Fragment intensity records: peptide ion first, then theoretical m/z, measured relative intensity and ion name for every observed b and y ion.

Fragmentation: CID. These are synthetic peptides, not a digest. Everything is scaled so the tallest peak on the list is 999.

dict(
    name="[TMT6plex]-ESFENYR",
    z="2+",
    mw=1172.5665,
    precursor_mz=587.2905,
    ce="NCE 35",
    mz=[175.1190, 338.1823, 359.2128, 446.2448, 452.2252, 581.2678, 593.3132, 722.3558, 728.3362, 815.3682, 836.3987, 999.4621],
    intensity=[90, 70, 250, 190, 629, 40, 240, 999, 110, 519, 779, 310],
    assignment=["y1", "y2", "b1", "b2", "y3", "y4", "b3", "b4", "y5", "y6", "b5", "b6"]
)

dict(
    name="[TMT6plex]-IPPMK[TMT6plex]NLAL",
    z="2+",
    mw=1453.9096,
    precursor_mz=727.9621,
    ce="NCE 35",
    mz=[316.2231, 343.2543, 508.3122, 513.3327, 556.8386, 570.3542, 626.8962, 662.4148, 787.5239, 918.5644, 1015.6171, 1112.6699],
    intensity=[10, 360, 20, 10, 699, 30, 120, 140, 10, 10, 40, 999],
    assignment=["y3", "b1", "y7++", "b5++", "y8++", "b6++", "b7++", "b8++", "y5", "y6", "y7", "y8"]
)

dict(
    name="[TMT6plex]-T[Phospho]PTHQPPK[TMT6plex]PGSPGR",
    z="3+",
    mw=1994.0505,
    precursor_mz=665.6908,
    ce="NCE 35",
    mz=[285.6534, 329.1932, 411.1842, 437.7047, 464.2823, 473.2467, 512.8087, 561.3351, 570.2994, 609.2847, 625.3644, 693.8938, 713.3864, 746.3436, 792.9440, 833.9396, 874.4022, 910.9767, 1024.6101, 1121.6628],
    intensity=[10, 50, 200, 10, 40, 20, 30, 569, 90, 10, 60, 80, 50, 20, 999, 30, 110, 30, 20, 110],
    assignment=["y6++", "y3", "b1", "b5++", "y7++", "y5", "y8++", "y9++", "y6", "b3", "y10++", "y11++", "b8++", "b4", "y13++", "b11++", "b5", "b13++", "y8", "y9"]
)

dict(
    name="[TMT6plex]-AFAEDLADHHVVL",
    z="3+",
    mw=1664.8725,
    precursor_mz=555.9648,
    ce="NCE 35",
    mz=[231.1703, 330.2387, 395.7140, 448.2757, 452.2560, 467.2976, 509.7694, 519.3129, 600.2983, 604.3566, 648.3555, 668.8278, 718.3620, 719.3835, 763.3824, 767.8962, 790.4206, 876.4664, 1062.5305, 1199.5895],
    intensity=[60, 10, 10, 20, 50, 10, 40, 30, 40, 10, 40, 859, 999, 160, 150, 220, 40, 20, 30, 10],
    assignment=["y2", "y3", "y7++", "b2", "y8++", "y4", "y9++", "b3", "b9++", "y5", "b4", "b10++", "b11++", "y6", "b5", "b12++", "y7", "b6", "b8", "b9"]
)

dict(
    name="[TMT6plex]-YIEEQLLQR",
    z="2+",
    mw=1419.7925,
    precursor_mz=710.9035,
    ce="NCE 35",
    mz=[303.1775, 393.2336, 416.2616, 458.2484, 506.3176, 529.3456, 635.3602, 657.4042, 764.4028, 786.4468, 892.4614, 915.4894, 1005.5454, 1028.5735, 1118.6295, 1246.6881],
    intensity=[40, 679, 90, 80, 549, 250, 829, 849, 779, 739, 839, 589, 999, 949, 549, 310],
    assignment=["y2", "b1", "y3", "y7++", "b2", "y4", "b3", "y5", "b4", "y6", "b5", "y7", "b6", "y8", "b7", "b8"]
)

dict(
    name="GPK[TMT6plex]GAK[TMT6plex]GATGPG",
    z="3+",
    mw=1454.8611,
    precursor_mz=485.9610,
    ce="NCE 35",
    mz=[155.0815, 173.0921, 230.1135, 256.6733, 285.1841, 320.7026, 331.1612, 402.1983, 408.7425, 444.2610, 459.2198, 472.7718, 499.3316, 512.3394, 527.8423, 563.3608, 569.3608, 613.8847, 640.3979, 642.3954, 651.4007, 816.4777],
    intensity=[30, 210, 200, 20, 20, 20, 90, 20, 20, 50, 80, 80, 220, 110, 110, 450, 50, 410, 30, 999, 60, 30],
    assignment=["b2", "y2", "y3", "b3++", "b4++", "b5++", "y4", "y5", "y7++", "y8++", "y6", "y9++", "b6++", "b3", "b7++", "b8++", "b4", "b9++", "b5", "b10++", "y10++", "y7"]
)

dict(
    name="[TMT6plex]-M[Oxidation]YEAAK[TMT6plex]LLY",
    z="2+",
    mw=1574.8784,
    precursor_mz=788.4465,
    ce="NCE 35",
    mz=[377.2056, 540.2689, 584.8254, 600.3473, 641.3675, 669.3115, 697.9095, 740.3486, 765.5072, 811.3857, 836.5443, 907.5814, 1036.6240, 1199.6874],
    intensity=[80, 50, 290, 10, 679, 160, 999, 50, 110, 40, 100, 210, 90, 190],
    assignment=["b1", "b2", "b6++", "y8++", "b7++", "b3", "b8++", "b4", "y4", "b5", "y5", "y6", "y7", "y8"]
)

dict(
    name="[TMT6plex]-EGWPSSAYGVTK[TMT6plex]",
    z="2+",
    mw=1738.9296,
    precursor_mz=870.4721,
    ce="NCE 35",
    mz=[359.2128, 376.2757, 416.2343, 477.3234, 477.7765, 569.8189, 576.3918, 602.3136, 633.4133, 662.8586, 691.3693, 699.3663, 786.3984, 796.4766, 873.4304, 944.4675, 954.5458, 1041.5778, 1107.5309, 1138.6306, 1164.5522, 1263.6207, 1324.7098, 1364.6685, 1381.7313],
    intensity=[100, 250, 150, 130, 30, 50, 50, 509, 190, 40, 20, 50, 100, 180, 20, 100, 100, 70, 100, 999, 50, 110, 50, 130, 170],
    assignment=["b1", "y1", "b2", "y2", "y7++", "y9++", "y3", "b3", "y4", "y10++", "y11++", "b4", "b5", "y5", "b6", "b7", "y7", "y8", "b8", "y9", "b9", "b10", "y10", "b11", "y11"]
)

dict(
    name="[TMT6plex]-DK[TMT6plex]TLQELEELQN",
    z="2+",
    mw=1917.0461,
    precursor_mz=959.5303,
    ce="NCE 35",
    mz=[345.1971, 587.3476, 643.8896, 702.4550, 708.4109, 772.9323, 787.4354, 803.5027, 829.4743, 893.5035, 916.5868, 1044.6454, 1173.6880, 1286.7720, 1415.8146, 1544.8572, 1573.8635, 1657.9413],
    intensity=[50, 80, 100, 20, 250, 999, 10, 20, 480, 609, 50, 70, 70, 70, 60, 50, 30, 60],
    assignment=["b1", "b6++", "b7++", "b2", "b8++", "b9++", "y11++", "b3", "b10++", "b11++", "b4", "b5", "b6", "b7", "b8", "b9", "y11", "b10"]
)

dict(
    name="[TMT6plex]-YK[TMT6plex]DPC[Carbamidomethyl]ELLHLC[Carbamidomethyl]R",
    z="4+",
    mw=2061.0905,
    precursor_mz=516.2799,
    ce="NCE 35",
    mz=[175.1190, 293.1499, 335.1496, 349.6920, 375.7494, 406.2340, 433.2628, 438.2094, 448.2337, 470.7553, 481.7892, 538.9620, 550.7706, 557.2953, 561.8045, 576.6567, 585.2926, 599.2970, 626.3258, 630.0002, 682.8679, 698.3766, 739.4099, 811.4607, 865.5184, 940.5033],
    intensity=[20, 120, 50, 30, 20, 40, 999, 30, 210, 20, 70, 80, 10, 290, 70, 20, 240, 490, 400, 40, 200, 80, 200, 20, 10, 10],
    assignment=["y1", "y4++", "y2", "y5++", "b2++", "y6++", "b3++", "y10+++", "y3", "y7++", "b4++", "b9+++", "y8++", "y11+++", "b5++", "b10+++", "y4", "y9++", "b6++", "b11+++", "b7++", "y5", "b8++", "y6", "b3", "y7"]
)

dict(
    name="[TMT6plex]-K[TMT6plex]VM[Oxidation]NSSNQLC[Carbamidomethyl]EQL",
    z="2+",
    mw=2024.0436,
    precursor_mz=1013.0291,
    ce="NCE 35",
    mz=[549.2337, 587.4281, 618.3445, 662.3178, 682.3738, 686.4965, 738.9159, 790.3763, 818.9312, 833.5319, 883.4525, 904.4193, 947.5748, 991.4513, 1034.6069, 1078.4834, 1121.6389, 1192.5262, 1235.6819, 1339.5616, 1363.7404, 1438.6301, 1476.8245, 1636.8551, 1765.8977],
    intensity=[40, 130, 20, 30, 140, 90, 240, 20, 260, 50, 599, 20, 999, 10, 40, 10, 40, 10, 80, 10, 110, 10, 150, 20, 20],
    assignment=["y4", "b1", "b7++", "y5", "b8++", "b2", "b9++", "y6", "b10++", "b3", "b11++", "y7", "b4", "y8", "b5", "y9", "b6", "y10", "b7", "y11", "b8", "y12", "b9", "b10", "b11"]
)

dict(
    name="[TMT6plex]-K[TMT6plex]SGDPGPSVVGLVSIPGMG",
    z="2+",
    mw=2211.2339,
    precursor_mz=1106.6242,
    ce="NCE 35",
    mz=[361.1540, 474.2381, 587.4281, 642.3716, 691.9058, 720.4166, 776.9586, 826.4928, 846.5085, 870.0088, 926.5508, 975.0772, 1000.5828, 1003.5880, 1069.1082, 1283.7360, 1366.7399, 1382.8044, 1552.9099, 1651.9783, 1739.0104, 1852.0944],
    intensity=[62, 16, 31, 94, 203, 203, 328, 437, 999, 250, 234, 16, 31, 62, 140, 62, 172, 78, 47, 47, 16, 78],
    assignment=["y4", "y5", "b1", "b9++", "b10++", "b11++", "b12++", "b13++", "b4", "b14++", "b15++", "b16++", "b6", "b17++", "b18++", "b9", "y15", "b10", "b12", "b13", "b14", "b15"]
)

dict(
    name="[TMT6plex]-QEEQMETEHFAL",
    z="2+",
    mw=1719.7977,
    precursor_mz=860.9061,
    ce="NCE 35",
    mz=[358.2288, 487.2664, 616.3090, 686.3060, 717.3566, 744.3726, 759.8403, 795.3588, 846.3992, 875.4130, 977.4397, 1004.4556, 1105.5033, 1234.5459, 1371.6049],
    intensity=[10, 70, 40, 999, 30, 60, 899, 959, 10, 50, 10, 110, 80, 350, 20],
    assignment=["b1", "y4", "y5", "b9++", "y6", "b4", "b10++", "b11++", "y7", "b5", "y8", "b6", "b7", "b8", "b9"]
)

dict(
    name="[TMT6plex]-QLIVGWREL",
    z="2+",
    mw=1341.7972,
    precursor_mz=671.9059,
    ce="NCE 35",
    mz=[330.6768, 358.2288, 417.2456, 471.3128, 541.8372, 584.3969, 603.3250, 606.3585, 660.3464, 683.4653, 740.4868, 759.4148, 872.4988, 926.5661, 985.5829],
    intensity=[160, 529, 70, 619, 999, 939, 80, 470, 340, 450, 390, 589, 559, 200, 639],
    assignment=["y5++", "b1", "y3", "b2", "b7++", "b3", "y4", "b8++", "y5", "b4", "b5", "y6", "y7", "b6", "y8"]
)